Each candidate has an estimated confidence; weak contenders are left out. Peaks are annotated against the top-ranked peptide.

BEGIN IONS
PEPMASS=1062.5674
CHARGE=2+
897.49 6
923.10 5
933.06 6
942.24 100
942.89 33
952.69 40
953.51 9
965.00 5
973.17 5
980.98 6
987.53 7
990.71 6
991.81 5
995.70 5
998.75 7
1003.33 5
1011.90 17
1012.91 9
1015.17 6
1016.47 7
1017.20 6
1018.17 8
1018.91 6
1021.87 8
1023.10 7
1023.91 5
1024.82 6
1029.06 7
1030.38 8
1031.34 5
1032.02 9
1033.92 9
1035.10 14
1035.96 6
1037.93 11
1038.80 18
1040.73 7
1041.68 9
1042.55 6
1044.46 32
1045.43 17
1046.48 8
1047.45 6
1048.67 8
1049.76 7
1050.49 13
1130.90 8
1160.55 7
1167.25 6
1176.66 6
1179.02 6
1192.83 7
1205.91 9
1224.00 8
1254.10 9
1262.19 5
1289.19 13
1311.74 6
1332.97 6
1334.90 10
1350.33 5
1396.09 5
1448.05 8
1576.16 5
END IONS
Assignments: 1205.91 = y11; 1334.90 = y12 +E; 1448.05 = y13 +I; 1576.16 = y15 +GA; 942.24 = y18(2+) +PPL; 1048.67 = b11; 1049.76 = b11 iso1
Best match: AGLPPLGAIEEMDSEIIGALK - fairly confident
Elemental formula: C94H158N22O31S; Calculated monoisotopic mass: 2123.1184 Da; Precursor error: +0.9 ppm; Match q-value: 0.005; Neutral mass: 2123.120 Da; Residues whose order the peaks leave open: A1-L3, P4-L6, G7-A8, M12-K21

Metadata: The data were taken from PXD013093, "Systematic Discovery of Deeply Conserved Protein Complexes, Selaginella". Origin (species): Selaginella moellendorffii. Native extract in Tris/NaCl/NP40 buffer; SEC or triple-column ion exchange (PolyWax, PolyWax, PolyCAT) HPLC fractionation; SP3 or ultrafiltration buffer exchange, reduction/alkylation, trypsin digest, C18 desalting; 75 min data-dependent LC-MS/MS on Orbitrap Fusion/Lumos. Sample conditions: run type: fraction series; material: green tissue; extract: native protein extract, size exclusion chromatography; fraction: SEC fraction 23. Digestion was done with trypsin. Mass spectrometer used: Orbitrap Fusion Lumos. Fragment m/z values are accurate only to about 0.5.